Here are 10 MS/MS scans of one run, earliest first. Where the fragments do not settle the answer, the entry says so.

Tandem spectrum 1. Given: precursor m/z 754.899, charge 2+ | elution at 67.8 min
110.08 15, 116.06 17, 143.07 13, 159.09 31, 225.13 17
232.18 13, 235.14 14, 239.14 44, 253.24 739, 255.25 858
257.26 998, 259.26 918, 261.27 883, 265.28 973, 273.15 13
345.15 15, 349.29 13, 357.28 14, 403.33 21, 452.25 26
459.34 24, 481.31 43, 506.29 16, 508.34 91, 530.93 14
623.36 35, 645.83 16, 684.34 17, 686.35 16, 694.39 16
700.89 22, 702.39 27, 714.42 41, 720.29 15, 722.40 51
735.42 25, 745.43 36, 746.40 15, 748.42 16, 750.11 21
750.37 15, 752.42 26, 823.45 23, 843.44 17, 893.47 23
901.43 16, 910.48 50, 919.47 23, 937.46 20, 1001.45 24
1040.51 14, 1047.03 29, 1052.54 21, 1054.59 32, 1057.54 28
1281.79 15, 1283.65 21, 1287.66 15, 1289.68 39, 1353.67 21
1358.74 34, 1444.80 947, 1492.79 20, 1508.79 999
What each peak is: 452.25 is b1; 508.34 is y2; 623.36 is y3; 686.35 is b3; 746.40 is precursor-NH3²⁺; 752.42 is y4; 823.45 is y5; 910.48 is y6; 937.46 is b6-CH4SO; 1001.45 is b6; 1040.51 is y7-NH3; 1057.54 is y7; 1508.79 is precursor
Top hit: [TMTpro]-M[Oxidation]FSAEN[Deamidated]GK[TMTpro] (fairly high)

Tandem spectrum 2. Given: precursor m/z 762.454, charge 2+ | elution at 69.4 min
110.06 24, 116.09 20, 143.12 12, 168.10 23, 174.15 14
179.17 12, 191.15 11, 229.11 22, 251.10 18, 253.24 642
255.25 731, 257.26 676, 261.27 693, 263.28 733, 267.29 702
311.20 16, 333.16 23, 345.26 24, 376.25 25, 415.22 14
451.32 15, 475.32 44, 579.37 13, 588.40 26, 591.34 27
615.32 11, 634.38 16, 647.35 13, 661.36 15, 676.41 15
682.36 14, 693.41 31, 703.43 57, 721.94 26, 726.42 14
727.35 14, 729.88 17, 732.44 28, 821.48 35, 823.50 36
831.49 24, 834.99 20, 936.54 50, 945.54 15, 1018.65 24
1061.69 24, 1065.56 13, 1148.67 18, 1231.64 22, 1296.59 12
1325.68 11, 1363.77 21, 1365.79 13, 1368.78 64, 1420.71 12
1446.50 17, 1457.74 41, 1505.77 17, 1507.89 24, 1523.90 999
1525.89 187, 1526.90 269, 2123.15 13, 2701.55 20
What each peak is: 376.25 is b1; 451.32 is y1; 475.32 is b2; 579.37 is y2; 588.40 is b3; 693.41 is y3; 703.43 is b4; 821.48 is y4; 831.49 is b5; 945.54 is b6; 1148.67 is y7; 1523.90 is precursor
Top hit: [TMTpro]-AVLDQNQK[TMTpro] (fairly high)

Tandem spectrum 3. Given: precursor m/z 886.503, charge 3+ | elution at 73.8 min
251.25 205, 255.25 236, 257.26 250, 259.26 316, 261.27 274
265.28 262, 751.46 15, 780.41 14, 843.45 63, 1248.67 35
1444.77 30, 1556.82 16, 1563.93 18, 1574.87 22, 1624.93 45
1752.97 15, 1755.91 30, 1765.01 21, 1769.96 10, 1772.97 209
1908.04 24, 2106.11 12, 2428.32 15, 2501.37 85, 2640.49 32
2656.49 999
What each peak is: 751.46 is y4; 780.41 is b5; 1563.93 is y9; 1765.01 is y12; 2106.11 is b16
Top hit: [TMTpro]-TSEASLGSGPK[TMTpro]PADAQTK[TMTpro] (fairly high)

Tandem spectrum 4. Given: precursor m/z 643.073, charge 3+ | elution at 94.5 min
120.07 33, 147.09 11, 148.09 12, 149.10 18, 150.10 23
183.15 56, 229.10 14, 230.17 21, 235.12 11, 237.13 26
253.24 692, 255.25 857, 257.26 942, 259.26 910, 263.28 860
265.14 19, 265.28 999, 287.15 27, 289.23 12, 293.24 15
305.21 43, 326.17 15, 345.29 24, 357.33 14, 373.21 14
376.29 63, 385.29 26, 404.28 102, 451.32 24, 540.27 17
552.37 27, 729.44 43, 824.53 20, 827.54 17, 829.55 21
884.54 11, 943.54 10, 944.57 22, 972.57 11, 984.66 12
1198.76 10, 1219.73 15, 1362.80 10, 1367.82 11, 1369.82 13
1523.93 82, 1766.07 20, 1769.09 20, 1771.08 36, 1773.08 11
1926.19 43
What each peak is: 305.21 is whole tag; 376.29 is a1; 404.28 is b1; 451.32 is y1; 552.37 is y2; 729.44 is b4; 943.54 is b6; 984.66 is y3; 1198.76 is y5; 1523.93 is y8
Top hit: [TMTpro]-VPIDVDK[TMTpro]TK[TMTpro] (medium)

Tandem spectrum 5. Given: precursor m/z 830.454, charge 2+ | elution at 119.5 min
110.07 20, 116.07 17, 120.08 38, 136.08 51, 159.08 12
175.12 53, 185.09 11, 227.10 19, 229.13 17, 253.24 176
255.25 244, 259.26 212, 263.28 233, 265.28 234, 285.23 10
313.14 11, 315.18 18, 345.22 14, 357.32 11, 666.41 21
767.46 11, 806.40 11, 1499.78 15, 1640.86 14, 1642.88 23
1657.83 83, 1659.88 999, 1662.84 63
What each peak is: 120.08 is imm(F); 136.08 is imm(Y); 175.12 is y1; 666.41 is b3; 767.46 is b4; 806.40 is y6; 1659.88 is precursor
Top hit: [TMTpro]-TFLTSPEELYR (medium)

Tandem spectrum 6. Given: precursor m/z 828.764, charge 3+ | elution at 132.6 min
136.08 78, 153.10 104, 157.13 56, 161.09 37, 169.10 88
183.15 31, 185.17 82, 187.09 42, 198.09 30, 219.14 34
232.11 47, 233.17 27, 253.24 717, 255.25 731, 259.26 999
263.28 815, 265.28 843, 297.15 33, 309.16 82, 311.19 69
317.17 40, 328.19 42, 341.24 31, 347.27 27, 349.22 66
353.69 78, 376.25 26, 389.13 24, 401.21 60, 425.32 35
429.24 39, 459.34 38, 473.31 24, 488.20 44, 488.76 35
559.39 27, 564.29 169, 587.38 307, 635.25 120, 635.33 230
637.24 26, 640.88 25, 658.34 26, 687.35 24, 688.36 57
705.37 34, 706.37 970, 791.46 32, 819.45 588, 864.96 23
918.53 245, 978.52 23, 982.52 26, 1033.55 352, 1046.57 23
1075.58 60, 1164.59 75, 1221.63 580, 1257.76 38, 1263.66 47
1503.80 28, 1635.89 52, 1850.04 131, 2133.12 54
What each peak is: 389.13 is internal PMC[Carbamidomethyl]; 488.20 is internal PMC[Carbamidomethyl]V; 564.29 is b3; 587.38 is internal PGK[TMTpro]; 635.25 is y5; 635.33 is b4; 688.36 is b5-H2O; 706.37 is b5; 791.46 is a6; 819.45 is b6; 918.53 is b7; 1033.55 is b8; 1164.59 is b9; 1221.63 is y8; 1263.66 is b10; 1850.04 is b13
Top hit: [TMTpro]-SGDAAIVDMVPGK[TMTpro]PMC[Carbamidomethyl]VE (high)

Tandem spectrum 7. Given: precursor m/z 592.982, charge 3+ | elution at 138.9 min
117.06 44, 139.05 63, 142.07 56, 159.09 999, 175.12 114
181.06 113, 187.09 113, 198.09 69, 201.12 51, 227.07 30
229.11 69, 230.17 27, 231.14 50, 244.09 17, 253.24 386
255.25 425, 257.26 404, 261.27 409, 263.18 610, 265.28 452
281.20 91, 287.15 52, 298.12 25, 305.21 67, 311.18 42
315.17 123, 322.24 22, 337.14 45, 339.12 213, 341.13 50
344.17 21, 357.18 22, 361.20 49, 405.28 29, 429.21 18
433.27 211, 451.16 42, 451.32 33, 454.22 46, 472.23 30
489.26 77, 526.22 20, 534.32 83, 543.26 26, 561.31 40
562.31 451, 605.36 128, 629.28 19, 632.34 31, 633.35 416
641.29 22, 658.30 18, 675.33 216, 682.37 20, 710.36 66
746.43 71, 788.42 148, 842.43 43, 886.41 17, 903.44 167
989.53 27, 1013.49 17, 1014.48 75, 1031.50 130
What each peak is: 159.09 is imm(W); 175.12 is y1; 244.09 is internal QD; 305.21 is whole tag; 344.17 is y2-NH3; 361.20 is y2; 433.27 is b1; 472.23 is y3-NH3; 489.26 is y3; 534.32 is a2; 543.26 is internal QDLW; 562.31 is b2; 605.36 is a3; 633.35 is b3; 658.30 is y4-NH3; 675.33 is y4; 746.43 is b4; 788.42 is y5; 886.41 is y6-NH3; 903.44 is y6; 989.53 is b6; 1013.49 is y7-H2O; 1014.48 is y7-NH3; 1031.50 is y7
Top hit: [TMTpro]-QEAIQDLWQWR (high)

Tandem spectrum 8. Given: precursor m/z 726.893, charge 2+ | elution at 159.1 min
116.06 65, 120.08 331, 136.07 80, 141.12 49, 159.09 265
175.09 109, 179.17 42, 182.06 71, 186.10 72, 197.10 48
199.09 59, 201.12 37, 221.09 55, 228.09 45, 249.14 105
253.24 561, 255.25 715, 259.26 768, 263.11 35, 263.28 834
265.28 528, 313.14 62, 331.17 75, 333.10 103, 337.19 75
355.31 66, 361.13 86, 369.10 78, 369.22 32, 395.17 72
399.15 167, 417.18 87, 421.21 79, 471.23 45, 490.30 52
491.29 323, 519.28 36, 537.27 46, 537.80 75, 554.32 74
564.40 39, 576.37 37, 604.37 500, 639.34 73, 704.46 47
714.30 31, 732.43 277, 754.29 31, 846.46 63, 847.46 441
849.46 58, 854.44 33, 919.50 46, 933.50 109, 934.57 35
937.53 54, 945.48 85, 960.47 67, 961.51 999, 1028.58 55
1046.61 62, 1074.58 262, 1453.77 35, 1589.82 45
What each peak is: 120.08 is imm(F); 159.09 is imm(W); 263.11 is y2-NH3; 491.29 is b1; 576.37 is a2; 604.37 is b2; 732.43 is b3; 847.46 is b4; 933.50 is a5; 945.48 is y8-NH3; 961.51 is b5; 1074.58 is b6
Top hit: [TMTpro]-WIQDNIVNF (fairly high)

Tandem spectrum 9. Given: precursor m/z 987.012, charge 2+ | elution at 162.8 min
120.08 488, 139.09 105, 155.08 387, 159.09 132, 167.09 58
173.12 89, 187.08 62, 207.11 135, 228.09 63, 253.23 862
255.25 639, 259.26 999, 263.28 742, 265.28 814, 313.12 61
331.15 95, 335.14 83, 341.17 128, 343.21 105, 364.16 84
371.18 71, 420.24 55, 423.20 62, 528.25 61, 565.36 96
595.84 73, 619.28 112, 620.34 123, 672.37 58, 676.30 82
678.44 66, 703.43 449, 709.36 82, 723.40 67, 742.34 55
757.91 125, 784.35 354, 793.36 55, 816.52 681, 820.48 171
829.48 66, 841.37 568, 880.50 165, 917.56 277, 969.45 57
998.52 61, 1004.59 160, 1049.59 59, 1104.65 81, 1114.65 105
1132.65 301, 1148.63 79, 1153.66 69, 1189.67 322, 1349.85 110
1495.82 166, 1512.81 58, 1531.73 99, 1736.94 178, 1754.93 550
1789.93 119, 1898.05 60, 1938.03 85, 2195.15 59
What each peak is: 120.08 is imm(F); 420.24 is b1; 619.28 is internal PGTSFE; 703.43 is b4; 784.35 is y7; 816.52 is b5; 841.37 is y8; 917.56 is b6; 969.45 is y9; 1004.59 is b7; 1104.65 is a8; 1114.65 is b8-H2O; 1132.65 is b8; 1189.67 is b9; 1789.93 is b15-H2O
Top hit: [TMTpro]-DGLILTSQGPGTSFEF (fairly high)

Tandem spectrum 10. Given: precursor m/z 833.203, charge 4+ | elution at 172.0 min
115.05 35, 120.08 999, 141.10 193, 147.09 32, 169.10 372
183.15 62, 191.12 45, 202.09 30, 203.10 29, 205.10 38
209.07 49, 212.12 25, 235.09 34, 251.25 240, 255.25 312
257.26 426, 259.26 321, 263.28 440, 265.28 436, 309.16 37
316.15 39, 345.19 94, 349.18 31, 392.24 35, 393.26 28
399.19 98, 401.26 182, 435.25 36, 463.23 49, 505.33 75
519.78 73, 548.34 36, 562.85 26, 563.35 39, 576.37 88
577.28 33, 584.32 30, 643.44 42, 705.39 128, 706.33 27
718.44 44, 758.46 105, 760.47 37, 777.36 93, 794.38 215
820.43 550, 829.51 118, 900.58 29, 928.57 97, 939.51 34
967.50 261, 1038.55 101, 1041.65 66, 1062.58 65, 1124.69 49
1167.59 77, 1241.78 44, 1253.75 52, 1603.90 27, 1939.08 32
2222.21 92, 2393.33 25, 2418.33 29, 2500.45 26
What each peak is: 120.08 is imm(F); 392.24 is b1; 463.23 is internal PAFF; 505.33 is b2; 576.37 is b3; 577.28 is internal PAFFN; 643.44 is internal PIK[TMTpro]; 718.44 is internal K[TMTpro]DAV; 777.36 is y7-NH3; 794.38 is y7; 820.43 is b5; 829.51 is internal PIK[TMTpro]DA; 928.57 is internal PIK[TMTpro]DAV; 939.51 is a6; 967.50 is b6; 1038.55 is b7; 1062.58 is b14²⁺; 1167.59 is b8
Top hit: [TMTpro]-SLAEDFAEQPIK[TMTpro]DAVITVPAFFNQA (fairly high)

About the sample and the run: Sample species: Cricetulus griseus. Experimental condition: run type: fraction series; strain: CHO-K1 GS; material: cells; extract: tryptic peptides, high pH reversed-phase fraction; fraction: fraction 3. Proteolysis was carried out with trypsin. MS/MS acquired on timsTOF Pro.